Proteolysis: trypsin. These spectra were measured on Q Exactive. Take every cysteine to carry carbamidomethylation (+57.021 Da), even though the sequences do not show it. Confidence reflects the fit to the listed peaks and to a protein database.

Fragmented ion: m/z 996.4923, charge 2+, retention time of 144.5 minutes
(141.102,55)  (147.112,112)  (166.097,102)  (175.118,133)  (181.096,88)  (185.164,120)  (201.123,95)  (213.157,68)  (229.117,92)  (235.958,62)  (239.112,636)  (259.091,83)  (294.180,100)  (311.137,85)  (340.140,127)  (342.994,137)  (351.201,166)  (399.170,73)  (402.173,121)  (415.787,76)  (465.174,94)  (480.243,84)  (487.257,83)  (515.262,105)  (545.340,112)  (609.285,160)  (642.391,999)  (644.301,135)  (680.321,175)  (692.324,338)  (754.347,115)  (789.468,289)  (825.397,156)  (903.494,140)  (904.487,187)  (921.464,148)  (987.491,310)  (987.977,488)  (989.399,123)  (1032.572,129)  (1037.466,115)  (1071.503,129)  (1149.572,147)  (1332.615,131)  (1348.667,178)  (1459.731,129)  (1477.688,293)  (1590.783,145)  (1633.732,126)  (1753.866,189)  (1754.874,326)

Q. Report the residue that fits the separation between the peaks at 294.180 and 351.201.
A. The residue mass of glycine (G) is 57.021, which matches the gap of 57.021.

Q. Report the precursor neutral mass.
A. Applying (m/z − 1.00728) × 2 yields 1990.970 Da.

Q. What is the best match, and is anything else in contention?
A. HTYLEQALDQLAEEGFK, high

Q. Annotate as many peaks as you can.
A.
239.11  b2
987.98  precursor-NH3²⁺
1754.87  y15 13C
1753.87  y15
1348.67  y12
680.32  y6
351.20  y3
609.29  y5
921.46  y8
1149.57  y10
1590.78  y14
644.30  b5
1071.50  b9
402.17  b3
754.35  b6-H2O
147.11  y1
515.26  b4
294.18  y2
201.12  int LD-CO
229.12  int LD
480.24  y4
259.09  int EE

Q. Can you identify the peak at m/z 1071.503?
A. You are looking at b9 at m/z 1071.503, which corresponds to the first 9 residues (HTYLEQALD), charge 1+.

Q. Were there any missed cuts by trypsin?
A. Zero missed sites.